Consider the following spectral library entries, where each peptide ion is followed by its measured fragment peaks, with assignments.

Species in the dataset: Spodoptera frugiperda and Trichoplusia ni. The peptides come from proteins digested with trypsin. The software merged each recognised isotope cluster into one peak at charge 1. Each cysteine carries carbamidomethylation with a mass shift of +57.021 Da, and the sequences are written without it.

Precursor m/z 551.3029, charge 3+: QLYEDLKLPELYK
- m/z: 120.0802 y: 39
- m/z: 125.7113 y: 28
- m/z: 129.1025 y: 494 label: y1-H2O
- m/z: 130.0865 y: 63 label: y1-NH3
- m/z: 136.0758 y: 686 label: Y immonium
- m/z: 147.1127 y: 80 label: y1
- m/z: 169.1341 y: 53
- m/z: 178.2074 y: 169
- m/z: 178.2402 y: 102
- m/z: 178.2700 y: 39
- m/z: 196.1442 y: 60
- m/z: 197.1288 y: 361
- m/z: 214.1555 y: 134 label: a2
- m/z: 219.1458 y: 28
- m/z: 224.1397 y: 39 label: b2-H2O
- m/z: 227.1029 y: 45 label: internal PE
- m/z: 242.1482 y: 30 label: b2
- m/z: 242.1868 y: 60 label: internal LK
- m/z: 265.1189 y: 51 label: internal YE-CO
- m/z: 274.1553 y: 44
- m/z: 283.1455 y: 36
- m/z: 290.6866 y: 37
- m/z: 293.1125 y: 44 label: internal YE
- m/z: 310.1767 y: 130 label: y2
- m/z: 325.1819 y: 170 label: y5²⁺
- m/z: 340.1888 y: 140 label: internal LPE
- m/z: 408.1416 y: 135 label: internal YED
- m/z: 423.2599 y: 73 label: y3
- m/z: 493.2780 y: 51 label: b8-H2O²⁺
- m/z: 502.3110 y: 145 label: y8²⁺
- m/z: 502.8240 y: 50
- m/z: 545.3083 y: 59
- m/z: 559.8320 y: 163 label: y9²⁺
- m/z: 560.3265 y: 57
- m/z: 615.3394 y: 65 label: y10-H2O²⁺
- m/z: 631.2685 y: 374 label: b5-H2O
- m/z: 649.3586 y: 1000 label: y5
- m/z: 744.3975 y: 48 label: b12-H2O²⁺
- m/z: 745.3658 y: 58
- m/z: 762.4405 y: 580 label: y6
- m/z: 762.9266 y: 42
- m/z: 790.4149 y: 51
- m/z: 791.4423 y: 78
- m/z: 794.4187 y: 40
- m/z: 872.4496 y: 43 label: b7-H2O
- m/z: 873.4611 y: 45
- m/z: 890.5439 y: 138 label: y7
- m/z: 1247.6892 y: 315 label: y10
- m/z: 1410.7533 y: 451 label: y11
- m/z: 1634.8954 y: 261
Conf.: 99%

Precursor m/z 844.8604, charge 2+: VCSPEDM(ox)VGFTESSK
- m/z: 129.1021 y: 18 label: y1-H2O
- m/z: 143.1181 y: 36
- m/z: 147.1129 y: 48 label: y1
- m/z: 157.0604 y: 28
- m/z: 157.0972 y: 26 label: internal VG
- m/z: 169.0969 y: 119
- m/z: 176.1577 y: 23
- m/z: 178.2083 y: 47
- m/z: 185.0923 y: 35 label: internal SP
- m/z: 185.3248 y: 20
- m/z: 199.1074 y: 41 label: internal PE-CO
- m/z: 205.5023 y: 23
- m/z: 220.0754 y: 33 label: internal CS-CO
- m/z: 227.1023 y: 96 label: internal PE
- m/z: 232.1120 y: 127 label: a2
- m/z: 234.1455 y: 38 label: y2
- m/z: 243.0802 y: 122
- m/z: 248.0704 y: 25 label: internal CS
- m/z: 256.1295 y: 317
- m/z: 260.1068 y: 277 label: b2
- m/z: 296.1249 y: 25 label: internal SPE-H2O
- m/z: 314.1359 y: 33 label: internal SPE
- m/z: 321.1787 y: 202 label: y3
- m/z: 321.2172 y: 29
- m/z: 342.1308 y: 44 label: internal PED
- m/z: 347.1393 y: 111 label: b3
- m/z: 376.9624 y: 21
- m/z: 399.1494 y: 23
- m/z: 411.1538 y: 23
- m/z: 429.1635 y: 42 label: internal SPED
- m/z: 450.2190 y: 88 label: y4
- m/z: 489.1627 y: 39 label: internal PEDM(ox)
- m/z: 551.2704 y: 155 label: y5
- m/z: 576.1956 y: 30
- m/z: 588.2394 y: 30 label: internal PEDM(ox)V
- m/z: 639.7960 y: 99
- m/z: 653.7815 y: 27
- m/z: 662.7938 y: 40 label: y12-H2O²⁺
- m/z: 667.2697 y: 27
- m/z: 698.3458 y: 63 label: y6
- m/z: 755.3577 y: 627 label: y7
- m/z: 801.4512 y: 43
- m/z: 854.4239 y: 264 label: y8
- m/z: 937.4594 y: 110 label: y9-CH4SO
- m/z: 1001.4648 y: 173 label: y9
- m/z: 1052.4989 y: 143 label: y10-CH4SO
- m/z: 1116.5071 y: 214 label: y10
- m/z: 1117.4928 y: 46
- m/z: 1181.5344 y: 112 label: y11-CH4SO
- m/z: 1245.5327 y: 99 label: y11
- m/z: 1278.5876 y: 536 label: y12-CH4SO
- m/z: 1324.5636 y: 30 label: y12-H2O
- m/z: 1342.5811 y: 1000 label: y12
- m/z: 1343.5659 y: 170
- m/z: 1365.6255 y: 328 label: y13-CH4SO
- m/z: 1411.6040 y: 64 label: y13-H2O
- m/z: 1429.6207 y: 321 label: y13
Conf.: 99%